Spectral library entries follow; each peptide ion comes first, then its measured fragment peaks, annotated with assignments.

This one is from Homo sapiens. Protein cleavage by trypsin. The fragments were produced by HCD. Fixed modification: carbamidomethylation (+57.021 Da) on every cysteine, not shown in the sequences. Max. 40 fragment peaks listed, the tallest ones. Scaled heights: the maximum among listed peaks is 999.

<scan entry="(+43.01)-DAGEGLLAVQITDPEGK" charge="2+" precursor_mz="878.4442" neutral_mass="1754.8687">
<masses>129.102 147.113 159.092 175.119 187.071 204.134 227.103 228.134 230.077 244.093 258.108 269.088 284.197 287.099 299.171 315.130 333.177 398.130 412.220 412.255 416.141 416.193 430.157 430.229 455.152 473.162 545.256 586.246 646.304 699.331 759.389 770.369 861.442 869.438 870.420 887.448 986.515 1057.552 1170.634 1340.754</masses>
<heights>67 69 68 72 132 239 52 83 177 281 90 124 71 234 77 187 58 87 82 62 229 73 66 999 123 641 177 279 210 121 147 57 48 67 108 140 181 251 174 63</heights>
<ann>"y1-H2O+" "y1+" "" "" "internal GE" "y2+" "internal PE" "internal VQ" "b2+" "internal GEG" "internal AGE" "b3-H2O+" "internal GLL" "b3+" "internal AVQ" "internal AGEG" "y3+" "b4-H2O+" "y4-H2O+" "internal LAVQ" "b4+" "" "" "y4+" "b5-H2O+" "b5+" "y5+" "b6+" "y6+" "b7+" "y7+" "b8+" "" "b9+" "y8-NH3+" "y8+" "y9+" "y10+" "y11+" "y13+"</ann>
</scan>
Confidence in the match: 99%

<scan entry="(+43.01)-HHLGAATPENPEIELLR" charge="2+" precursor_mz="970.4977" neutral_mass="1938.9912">
<masses>120.081 175.119 181.072 223.155 247.130 251.150 258.099 275.125 276.135 301.104 318.131 363.187 370.198 379.209 386.193 388.209 413.203 414.186 431.214 458.203 459.207 471.210 488.288 489.290 511.259 542.246 545.307 546.312 613.282 759.397 869.509 880.470 949.000 983.551 1209.648 1310.693 1381.733 1452.770 1509.791 1622.874</masses>
<heights>101 170 98 145 173 206 181 407 140 419 619 105 215 95 118 146 98 136 172 122 143 155 104 115 118 257 92 111 91 104 151 139 185 125 702 310 345 207 999 575</heights>
<ann>"" "y1+" "b1+" "internal HL-CO" "" "internal HL" "" "" "" "" "b2+" "" "" "internal HLGA" "" "" "b3-H2O+" "" "b3+" "" "" "" "" "" "" "" "" "" "" "" "y7+" "y16++" "" "y8+" "y10+" "y11+" "y12+" "y13+" "y14+" "y15+"</ann>
</scan>
Confidence in the match: 90%

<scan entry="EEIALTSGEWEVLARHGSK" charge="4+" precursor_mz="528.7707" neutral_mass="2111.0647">
<masses>102.055 110.071 120.080 129.102 130.086 136.075 147.112 157.133 159.091 173.128 185.128 187.143 201.123 213.086 215.138 231.095 241.081 245.075 259.091 326.169 354.164 372.174 417.259 425.201 434.259 443.211 498.781 502.728 550.807 585.347 591.820 655.362 656.346 673.345 684.851 728.367 768.446 778.890 883.480 958.456</masses>
<heights>532 223 999 507 243 464 424 454 485 895 321 209 398 488 241 198 394 239 298 322 551 193 239 331 229 270 446 611 200 241 864 223 230 367 637 859 286 484 183 238</heights>
<ann>"a1+" "immonium H" "" "y1-H2O+" "y1-NH3+" "" "y1+" "internal IA-CO" "immonium W" "" "internal IA" "internal LT-CO" "" "" "internal LT" "a2+" "b2-H2O+" "" "b2+" "" "b3-H2O+" "b3+" "" "b4-H2O+" "y8++" "b4+" "y9++" "" "" "" "y10++" "y6+" "y11++" "" "y12++" "y13++" "y7+" "y14++" "" ""</ann>
</scan>
Confidence in the match: 99%